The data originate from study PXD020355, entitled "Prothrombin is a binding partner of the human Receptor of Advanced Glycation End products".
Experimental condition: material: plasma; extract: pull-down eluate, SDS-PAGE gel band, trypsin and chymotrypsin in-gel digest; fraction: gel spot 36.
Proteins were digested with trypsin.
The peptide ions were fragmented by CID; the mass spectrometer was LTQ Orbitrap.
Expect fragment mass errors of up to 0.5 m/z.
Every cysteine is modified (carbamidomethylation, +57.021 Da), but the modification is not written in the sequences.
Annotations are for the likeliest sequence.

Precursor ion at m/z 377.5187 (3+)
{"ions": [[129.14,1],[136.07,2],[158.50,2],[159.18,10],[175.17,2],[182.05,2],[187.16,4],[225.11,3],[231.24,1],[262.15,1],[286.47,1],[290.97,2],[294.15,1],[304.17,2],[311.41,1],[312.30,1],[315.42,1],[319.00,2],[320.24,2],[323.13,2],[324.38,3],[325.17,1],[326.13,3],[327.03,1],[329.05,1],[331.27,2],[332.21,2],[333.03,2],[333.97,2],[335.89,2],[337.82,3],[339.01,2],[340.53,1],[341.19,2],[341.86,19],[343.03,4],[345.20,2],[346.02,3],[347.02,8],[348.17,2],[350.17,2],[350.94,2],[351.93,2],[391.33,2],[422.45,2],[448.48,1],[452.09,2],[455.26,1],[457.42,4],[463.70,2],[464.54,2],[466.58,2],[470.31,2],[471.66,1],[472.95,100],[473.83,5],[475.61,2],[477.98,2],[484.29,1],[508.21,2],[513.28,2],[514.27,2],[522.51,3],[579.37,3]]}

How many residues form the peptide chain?
The peptide is 9 residues long.

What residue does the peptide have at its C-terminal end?
Tyrosine, Y.

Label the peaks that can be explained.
{"y2 +HY": 319.00, "y5++ +HVK": 341.86, "y7++ +TC": 472.95, "y8++ +V": 522.51, "b2 +SV": 187.16, "a2": 159.18}

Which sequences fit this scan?
1. SVTCHVKHY - 98%